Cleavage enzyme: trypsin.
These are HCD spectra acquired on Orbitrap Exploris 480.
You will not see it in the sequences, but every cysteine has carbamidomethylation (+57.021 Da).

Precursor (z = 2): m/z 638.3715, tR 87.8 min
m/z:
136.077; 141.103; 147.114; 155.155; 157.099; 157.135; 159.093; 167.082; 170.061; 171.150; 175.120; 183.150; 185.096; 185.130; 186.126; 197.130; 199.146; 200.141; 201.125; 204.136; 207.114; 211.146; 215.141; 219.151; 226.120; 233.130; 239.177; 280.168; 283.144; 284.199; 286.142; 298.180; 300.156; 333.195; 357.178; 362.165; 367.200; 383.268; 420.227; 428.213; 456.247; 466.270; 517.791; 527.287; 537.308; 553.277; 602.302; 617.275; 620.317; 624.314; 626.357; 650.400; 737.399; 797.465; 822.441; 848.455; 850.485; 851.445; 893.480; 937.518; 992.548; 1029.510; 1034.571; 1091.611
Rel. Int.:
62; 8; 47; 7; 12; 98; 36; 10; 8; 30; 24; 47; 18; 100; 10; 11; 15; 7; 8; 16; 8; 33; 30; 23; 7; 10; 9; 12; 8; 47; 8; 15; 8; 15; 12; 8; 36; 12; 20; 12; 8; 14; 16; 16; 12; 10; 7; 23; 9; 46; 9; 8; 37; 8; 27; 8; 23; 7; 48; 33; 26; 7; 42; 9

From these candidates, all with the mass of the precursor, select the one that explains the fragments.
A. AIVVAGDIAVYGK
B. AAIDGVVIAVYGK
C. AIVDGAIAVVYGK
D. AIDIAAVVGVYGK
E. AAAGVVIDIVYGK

Candidate A. b and y ions matched: 13 for A, 9 for B, 10 for C, 7 for D and 4 for E.

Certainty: high
Peaks accounted for: 147.11 is y1 | 204.14 is y2 | 367.20 is y3 | 466.27 is y4 | 537.31 is y5 | 822.44 is y8 | 893.48 is y9 | 992.55 is y10 | 1091.61 is y11 | 185.13 is b2 | 284.20 is b3 | 383.27 is b4 | 626.36 is b7 | 186.13 is y2-H2O | 157.14 is a2 | 171.15 is internal-VV-CO | 199.15 is internal-VV | 286.14 is internal-GDI | 300.16 is internal-DIA | 357.18 is internal-AGDI | 136.08 is imm Y
Likely also present: ELPSLIAQSYR, charge 2, m/z 638.85; its peaks: 175.12 is y1 | 553.28 is y4 | 624.31 is y5 | 737.40 is y6 | 850.49 is y7 | 937.52 is y8 | 1034.57 is y9